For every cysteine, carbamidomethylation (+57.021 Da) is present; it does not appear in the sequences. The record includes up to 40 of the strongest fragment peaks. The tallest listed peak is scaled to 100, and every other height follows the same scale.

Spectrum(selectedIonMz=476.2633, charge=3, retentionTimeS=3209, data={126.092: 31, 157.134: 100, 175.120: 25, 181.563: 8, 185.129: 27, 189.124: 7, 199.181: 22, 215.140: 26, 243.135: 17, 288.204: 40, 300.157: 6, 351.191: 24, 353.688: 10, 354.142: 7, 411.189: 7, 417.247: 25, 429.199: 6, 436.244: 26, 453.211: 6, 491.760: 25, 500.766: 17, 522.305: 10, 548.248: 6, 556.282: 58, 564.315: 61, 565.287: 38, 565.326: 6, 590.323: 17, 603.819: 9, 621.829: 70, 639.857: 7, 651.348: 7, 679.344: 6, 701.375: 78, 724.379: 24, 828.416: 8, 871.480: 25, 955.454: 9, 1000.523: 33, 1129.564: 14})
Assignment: ALLEEK[Acetyl]HFELR - near certain
Modifications: acetylation on K6 | Monoisotopic mass: 1425.7616 Da | Precursor error: +4.5 ppm | Matched intensity: 82% | Backbone bonds with an ion: 9 of 10 | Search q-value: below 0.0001 | Species: Saccharomyces cerevisiae | Observed mass: 1425.768 Da | Stretches of unproven order: A1-L2
Interpreted peaks:
mz,ion
157.13,a2
701.38,y5
621.83,y9²⁺
564.32,y4
556.28,y8-H2O²⁺
288.20,y2
565.29,y8²⁺
1000.52,y7
126.09,immonium K(ac)-NH3
185.13,b2
436.24,y6²⁺
215.14,int. LE-CO
175.12,y1
417.25,y3
491.76,y7-H2O²⁺
871.48,y6
351.19,y5²⁺
243.14,int. LE
500.77,y7²⁺
1129.56,y8
411.19,int. EEK[Acetyl]-H2O
429.20,int. EEK[Acetyl]
300.16,int. EK[Acetyl]

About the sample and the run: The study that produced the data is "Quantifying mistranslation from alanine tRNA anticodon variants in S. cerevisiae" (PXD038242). Organism of origin: Saccharomyces cerevisiae. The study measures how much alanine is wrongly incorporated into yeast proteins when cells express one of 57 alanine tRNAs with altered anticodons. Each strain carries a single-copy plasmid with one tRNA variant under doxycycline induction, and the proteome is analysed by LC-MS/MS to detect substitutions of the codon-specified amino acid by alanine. Conditions of this sample: material: cells; medium: medium lacking leucine and uracil. Proteins were cut into peptides with trypsin. Mass spectrometer Orbitrap Eclipse, fragmentation HCD.